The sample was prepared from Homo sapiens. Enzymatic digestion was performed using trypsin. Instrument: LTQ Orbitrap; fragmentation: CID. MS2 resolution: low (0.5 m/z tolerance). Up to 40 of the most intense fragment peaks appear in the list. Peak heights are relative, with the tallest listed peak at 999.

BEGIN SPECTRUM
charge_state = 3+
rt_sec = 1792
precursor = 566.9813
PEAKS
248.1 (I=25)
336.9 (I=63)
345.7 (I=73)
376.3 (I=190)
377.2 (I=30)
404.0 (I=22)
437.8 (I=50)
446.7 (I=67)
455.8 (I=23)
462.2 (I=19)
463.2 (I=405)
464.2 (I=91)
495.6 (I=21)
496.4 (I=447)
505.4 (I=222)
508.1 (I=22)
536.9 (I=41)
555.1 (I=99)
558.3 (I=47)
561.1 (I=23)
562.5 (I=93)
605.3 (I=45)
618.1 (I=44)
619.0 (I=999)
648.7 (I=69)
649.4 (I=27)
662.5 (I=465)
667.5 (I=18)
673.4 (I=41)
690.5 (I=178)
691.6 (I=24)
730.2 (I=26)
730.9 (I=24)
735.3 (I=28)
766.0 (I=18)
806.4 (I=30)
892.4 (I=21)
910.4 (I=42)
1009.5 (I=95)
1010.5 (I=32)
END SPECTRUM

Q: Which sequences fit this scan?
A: (tmt)-DTFESTVQVSK(tmt) (confidence 99%)

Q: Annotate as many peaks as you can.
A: 376.3 [y1], 377.2 [y1 M+1], 455.8 [b6^2+], 463.2 [y2], 464.2 [y2 M+1], 496.4 [b7-H2O^2+], 505.4 [b7^2+], 562.5 [y3], 619.0 [b9^2+], 662.5 [b10^2+], 673.4 [y4-NH3], 690.5 [y4], 691.6 [y4 M+1], 910.4 [b6], 1009.5 [b7], 1010.5 [b7 M+1]

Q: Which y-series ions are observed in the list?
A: y1, y2, y3 and y4.

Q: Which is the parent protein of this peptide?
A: Phosphatidylinositol-3,5-bisphosphate 3-phosphatase MTMR14 (MTMR14, Q8NCE2), residues 102 to 112.